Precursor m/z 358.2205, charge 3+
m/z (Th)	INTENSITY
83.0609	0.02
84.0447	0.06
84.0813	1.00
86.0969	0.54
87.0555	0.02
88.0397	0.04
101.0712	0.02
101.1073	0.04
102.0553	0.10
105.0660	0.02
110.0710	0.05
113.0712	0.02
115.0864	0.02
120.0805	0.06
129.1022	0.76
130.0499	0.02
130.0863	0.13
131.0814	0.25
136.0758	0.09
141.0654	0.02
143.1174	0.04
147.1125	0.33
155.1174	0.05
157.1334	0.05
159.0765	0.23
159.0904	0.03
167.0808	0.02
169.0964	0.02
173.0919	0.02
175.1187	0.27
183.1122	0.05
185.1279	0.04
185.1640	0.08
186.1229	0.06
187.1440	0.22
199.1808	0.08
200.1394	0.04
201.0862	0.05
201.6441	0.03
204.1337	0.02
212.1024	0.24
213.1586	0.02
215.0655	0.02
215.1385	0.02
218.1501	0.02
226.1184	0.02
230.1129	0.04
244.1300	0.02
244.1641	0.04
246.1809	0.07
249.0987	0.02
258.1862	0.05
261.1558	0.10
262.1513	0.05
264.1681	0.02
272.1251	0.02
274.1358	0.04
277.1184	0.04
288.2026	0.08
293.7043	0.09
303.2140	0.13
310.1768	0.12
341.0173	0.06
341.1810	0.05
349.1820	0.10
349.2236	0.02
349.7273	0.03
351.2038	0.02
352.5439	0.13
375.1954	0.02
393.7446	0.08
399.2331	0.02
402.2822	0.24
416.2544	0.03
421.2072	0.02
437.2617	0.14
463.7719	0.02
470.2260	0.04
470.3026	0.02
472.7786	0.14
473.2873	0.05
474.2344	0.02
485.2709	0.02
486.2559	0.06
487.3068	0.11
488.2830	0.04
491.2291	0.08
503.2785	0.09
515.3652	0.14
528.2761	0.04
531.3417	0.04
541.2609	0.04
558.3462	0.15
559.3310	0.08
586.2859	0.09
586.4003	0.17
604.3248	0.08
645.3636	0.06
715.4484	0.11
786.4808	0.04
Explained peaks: y1 +R = 175.1187, y2 +K = 303.2140, y3 +V = 402.2822, y3^2 = 201.6441, y4 +L = 515.3652, y4^2 = 258.1862, y5 +A = 586.4003, y5^2 = 293.7043, y6 +E = 715.4484, y7 +A = 786.4808, y7^2 = 393.7446, y8^2 +S = 437.2617, y9^2 +A = 472.7786, b2 +KA = 200.1394, b5^2 +SAE = 244.1300, y6-18^2 = 349.2236, y9-18^2 = 463.7719, b2-17 = 183.1122, b4-17 = 341.1810, b5-17 = 470.2260, b6-17 = 541.2609, a1 = 101.1073, parent-17^3 = 352.5439, internal-ASA-18 = 212.1024, internal-ASA = 230.1129, internal-AEA = 272.1251, immonium E-18 = 84.0447, immonium K-17 = 84.0813, immonium L/I = 86.0969, immonium E = 102.0553
Likeliest peptide: KASAEALVKR
Estimated confidence: firm
Other candidates: none in contention
Modified residues: none; Theoretical neutral mass: 1071.6400 Da; Cleavages seen: 9 of 9; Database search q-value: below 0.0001; Protein match: Apolipophorins (100120378, A0A7M7G5E8); Organism: Nasonia vitripennis; Observed mass: 1071.640 Da

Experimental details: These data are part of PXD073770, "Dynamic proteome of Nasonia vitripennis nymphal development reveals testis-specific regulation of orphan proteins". The sample material stems from Nasonia vitripennis. The peptides come from proteins digested with trypsin. Instrument of acquisition: Q Exactive HF.